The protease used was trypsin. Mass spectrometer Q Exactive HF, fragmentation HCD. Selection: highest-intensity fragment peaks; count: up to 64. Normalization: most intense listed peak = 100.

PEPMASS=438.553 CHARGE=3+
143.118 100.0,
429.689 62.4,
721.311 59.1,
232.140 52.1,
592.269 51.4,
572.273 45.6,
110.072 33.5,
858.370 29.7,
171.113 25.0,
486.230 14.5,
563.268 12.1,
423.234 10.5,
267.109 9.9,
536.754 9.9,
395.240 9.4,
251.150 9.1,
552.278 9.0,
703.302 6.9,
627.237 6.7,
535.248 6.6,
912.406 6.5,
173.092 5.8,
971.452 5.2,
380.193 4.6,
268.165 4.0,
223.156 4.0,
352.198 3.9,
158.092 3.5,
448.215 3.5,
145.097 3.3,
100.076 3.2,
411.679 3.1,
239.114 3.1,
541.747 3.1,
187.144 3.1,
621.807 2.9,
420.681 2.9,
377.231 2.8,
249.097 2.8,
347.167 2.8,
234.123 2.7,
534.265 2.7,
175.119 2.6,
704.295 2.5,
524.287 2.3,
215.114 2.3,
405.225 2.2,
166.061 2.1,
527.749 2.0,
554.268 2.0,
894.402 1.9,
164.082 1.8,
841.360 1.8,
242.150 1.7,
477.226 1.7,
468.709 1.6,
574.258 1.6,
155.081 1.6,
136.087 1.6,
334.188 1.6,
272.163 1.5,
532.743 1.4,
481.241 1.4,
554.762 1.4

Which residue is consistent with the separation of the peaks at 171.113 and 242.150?
With a residue mass of 71.037, alanine (A) matches the gap of 71.037.

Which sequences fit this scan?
{"AVATLHEGSTDGR": 0.99}

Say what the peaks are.
110.072 imm(H)
143.118 a2
145.097 int AT-CO
155.081 int AT-H2O
158.092 y1-NH3
171.113 b2
173.092 int AT
175.119 y1
215.114 y2-NH3
223.156 int LH-CO
232.140 y2
239.114 int HE-CO
242.150 b3
249.097 int HE-H2O
251.150 int LH
267.109 int HE
272.163 int VAT
334.188 int TLH-H2O
347.167 y3
352.198 int TLH
380.193 int LHE
420.681 y8-H2O++
423.234 int ATLH
429.689 y8++
448.215 y4
477.226 y9-H2O++
481.241 int TLHE
486.230 y9++
527.749 y10-H2O++
535.248 y5
536.754 y10++
563.268 y11-H2O++
572.273 y11++
574.258 y6-H2O
592.269 y6
621.807 y12++
703.302 y7-H2O
721.311 y7
858.370 y8
971.452 y9

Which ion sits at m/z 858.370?
m/z 858.370 is identified as y8, representing the last 8 residues (HEGSTDGR), charge 1+.

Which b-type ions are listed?
b2 and b3.